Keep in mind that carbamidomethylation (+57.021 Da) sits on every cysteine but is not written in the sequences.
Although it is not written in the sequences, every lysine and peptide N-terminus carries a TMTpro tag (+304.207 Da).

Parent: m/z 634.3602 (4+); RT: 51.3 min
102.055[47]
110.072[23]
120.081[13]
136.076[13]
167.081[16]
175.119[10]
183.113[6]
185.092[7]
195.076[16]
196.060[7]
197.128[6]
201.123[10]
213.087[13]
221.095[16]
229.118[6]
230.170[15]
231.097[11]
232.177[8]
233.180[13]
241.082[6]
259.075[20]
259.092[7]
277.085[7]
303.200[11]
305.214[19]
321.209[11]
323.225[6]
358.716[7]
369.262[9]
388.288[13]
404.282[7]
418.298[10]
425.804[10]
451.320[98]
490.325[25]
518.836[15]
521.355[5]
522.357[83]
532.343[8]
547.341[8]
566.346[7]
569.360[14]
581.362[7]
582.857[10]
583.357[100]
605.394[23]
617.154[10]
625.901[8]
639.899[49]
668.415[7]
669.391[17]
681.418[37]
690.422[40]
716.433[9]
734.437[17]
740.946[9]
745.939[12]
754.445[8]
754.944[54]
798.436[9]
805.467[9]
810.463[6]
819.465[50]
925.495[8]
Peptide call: KLEGELTEEVEM(ox)AK
How sure: 0.99
Runners-up: none in contention
Mods: oxidation on M12
Elemental formula: C92[13C]21H191N19[15N]6O36S
Calculated monoisotopic mass: 2533.4131 Da
Cleavages seen: 13 of 13
Source protein: Structural maintenance of chromosomes protein 1A (SMC1A, Q14683)
Position in protein: 454-467
Organism: Homo sapiens
Order taken from the database: none
Marked peaks: y1 451.320, y2 522.357, y3 669.391, y4 798.436, b1 2+ 369.262, b2 2+ 425.804, b3 2+ 490.325, b4 2+ 518.836, b5 2+ 583.357, b6 2+ 639.899, b7 2+ 690.422, b8 2+ 754.944, b9 2+ 819.465, y3-CH4SO 605.394, y4-CH4SO 734.437, b7-H2O 2+ 681.418, b8-H2O 2+ 745.939, b9-H2O 2+ 810.463, internal EV-CO 201.123, internal TE-H2O 213.087, internal EV 229.118, internal TE 231.097, internal EE-H2O 241.082, internal EM(ox)-H2O 259.075, internal EE 259.092, internal EM(ox) 277.085, imm E 102.055, whole tag 305.214

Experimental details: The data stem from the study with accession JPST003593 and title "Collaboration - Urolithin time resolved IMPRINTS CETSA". The origin of the sample is Homo sapiens. Recorded for this sample: strain: HEK293; material: cells; fraction: 8. The protein sample was treated with trypsin for digestion. Instrument used: Q Exactive. Fragmentation used: HCD.